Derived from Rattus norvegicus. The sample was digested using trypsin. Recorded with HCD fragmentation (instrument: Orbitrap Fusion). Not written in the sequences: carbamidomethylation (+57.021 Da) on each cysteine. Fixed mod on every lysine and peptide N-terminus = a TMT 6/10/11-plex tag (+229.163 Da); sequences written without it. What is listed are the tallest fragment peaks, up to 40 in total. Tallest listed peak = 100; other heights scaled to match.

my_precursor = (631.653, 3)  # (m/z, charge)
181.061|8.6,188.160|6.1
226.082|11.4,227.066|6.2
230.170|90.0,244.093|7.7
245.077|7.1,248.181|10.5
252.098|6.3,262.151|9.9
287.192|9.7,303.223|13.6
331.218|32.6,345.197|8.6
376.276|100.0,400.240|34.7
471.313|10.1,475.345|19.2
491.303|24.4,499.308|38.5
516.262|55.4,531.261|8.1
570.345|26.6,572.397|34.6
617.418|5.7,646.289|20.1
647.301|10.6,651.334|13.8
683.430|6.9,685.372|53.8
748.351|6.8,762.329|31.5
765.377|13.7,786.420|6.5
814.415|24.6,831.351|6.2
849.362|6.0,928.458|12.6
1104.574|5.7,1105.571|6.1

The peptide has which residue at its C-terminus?
Lysine (K)

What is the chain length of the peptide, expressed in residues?
13 residues.

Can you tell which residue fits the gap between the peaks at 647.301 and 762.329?
The two peaks differ by 115.028; this matches aspartate (D), residue mass 115.027.

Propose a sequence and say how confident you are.
  GNDMDSTQDQPVK - 0.99

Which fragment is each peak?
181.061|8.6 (?),188.160|6.1 (?)
226.082|11.4 (?),227.066|6.2 (?)
230.170|90.0 (cleaved tag),244.093|7.7 (?)
245.077|7.1 (?),248.181|10.5 (?)
252.098|6.3 (?),262.151|9.9 (?)
287.192|9.7 (b1),303.223|13.6 (?)
331.218|32.6 (?),345.197|8.6 (?)
376.276|100.0 (y1),400.240|34.7 (?)
471.313|10.1 (?),475.345|19.2 (y2)
491.303|24.4 (?),499.308|38.5 (?)
516.262|55.4 (b3),531.261|8.1 (?)
570.345|26.6 (?),572.397|34.6 (y3)
617.418|5.7 (?),646.289|20.1 (?)
647.301|10.6 (b4),651.334|13.8 (?)
683.430|6.9 (y4-NH3),685.372|53.8 (?)
748.351|6.8 (?),762.329|31.5 (b5)
765.377|13.7 (?),786.420|6.5 (?)
814.415|24.6 (?),831.351|6.2 (b6-H2O)
849.362|6.0 (b6),928.458|12.6 (?)
1104.574|5.7 (?),1105.571|6.1 (?)

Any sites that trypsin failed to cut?
The peptide contains none.

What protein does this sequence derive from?
Glycylpeptide N-tetradecanoyltransferase 1 (Nmt1, Q8K1Q0), residues 68 to 80.

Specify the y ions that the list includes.
y1, y2 and y3.

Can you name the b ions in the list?
b1, b3, b4, b5 and b6.